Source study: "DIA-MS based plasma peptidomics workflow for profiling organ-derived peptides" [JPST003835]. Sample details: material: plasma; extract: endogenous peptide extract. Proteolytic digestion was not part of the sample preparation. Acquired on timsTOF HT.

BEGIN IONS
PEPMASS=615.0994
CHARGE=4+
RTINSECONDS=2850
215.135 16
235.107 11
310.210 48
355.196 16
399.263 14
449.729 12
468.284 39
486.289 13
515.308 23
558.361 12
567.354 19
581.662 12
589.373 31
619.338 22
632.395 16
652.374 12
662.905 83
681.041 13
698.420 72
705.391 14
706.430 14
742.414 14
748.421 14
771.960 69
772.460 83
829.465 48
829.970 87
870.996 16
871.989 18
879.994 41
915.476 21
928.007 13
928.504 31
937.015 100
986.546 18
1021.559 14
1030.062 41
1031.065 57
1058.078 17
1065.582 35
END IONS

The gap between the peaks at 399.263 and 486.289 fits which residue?
Difference 87.026, in line with serine (S) (residue mass 87.032).

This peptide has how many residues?
The peptide has 22 residues.

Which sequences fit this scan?
LTLASVNTDFAFSLYKKLALKN [0.99]

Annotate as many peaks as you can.
558.36	y5
589.37	y10^2
662.91	y11^2 +F
698.42	y12^2 +A
771.96	y13^2 +F
829.47	y14^2 +D
879.99	y15^2 +T
937.02	y16^2 +N
986.55	y17^2 +V
1030.06	y18^2 +S
1065.58	y19^2 +A
748.42	y20^3 +L
215.14	b2 +LT
399.26	b4 +LA
486.29	b5 +S
915.48	b9
871.00	y15-H2O^2
928.01	y16-H2O^2
928.50	y16-NH3^2
1021.56	y18-NH3^2
310.21	b3-H2O
468.28	b5-H2O
567.35	b6-H2O
235.11	internal FS
772.46	y13^2+i
829.97	y14^2+i